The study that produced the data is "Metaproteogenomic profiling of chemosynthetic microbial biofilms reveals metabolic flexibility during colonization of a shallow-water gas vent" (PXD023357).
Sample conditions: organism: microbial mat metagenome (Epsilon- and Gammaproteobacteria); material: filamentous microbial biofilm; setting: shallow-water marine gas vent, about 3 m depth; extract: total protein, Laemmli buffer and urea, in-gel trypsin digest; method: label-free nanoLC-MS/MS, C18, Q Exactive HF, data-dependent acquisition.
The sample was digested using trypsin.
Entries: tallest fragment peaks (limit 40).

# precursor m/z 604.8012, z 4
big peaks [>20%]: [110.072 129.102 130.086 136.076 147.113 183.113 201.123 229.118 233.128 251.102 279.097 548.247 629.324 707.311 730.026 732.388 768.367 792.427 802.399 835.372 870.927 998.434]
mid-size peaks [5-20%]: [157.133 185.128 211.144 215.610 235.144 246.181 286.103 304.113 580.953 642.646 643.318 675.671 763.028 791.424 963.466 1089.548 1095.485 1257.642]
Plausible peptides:
* IDYVNAHGTSTPANDKNETAAVK (99%)
Modified residues: none
Monoisotopic mass: 2415.1666 Da
Precursor mass error: +3.7 ppm
Bonds covered: 11 of 22
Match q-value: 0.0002
Order not fixed by the main ion series: N5-A6, G8-T11, P12-A13, N14-K16, N17-A21
Marked peaks:
- y1 +K, 147.113
- y2 +V, 246.181
- y7, 732.388
- y10 +NDK, 1089.548
- y12 +PA, 1257.642
- y12^2, 629.324
- y16^2, 802.399
- y17^2 +H, 870.927
- y17^3, 580.953
- y19^2 +NA, 963.466
- y19^3, 642.646
- y20^3 +V, 675.671
- y21^3 +Y, 730.026
- y22^3 +D, 768.367
- b2 +ID, 229.118
- y1-H2O, 129.102
- y1-NH3, 130.086
- a2, 201.123
- internal-DY-CO, 251.102
- internal-DY, 279.097
- imm. H, 110.072
- imm. Y, 136.076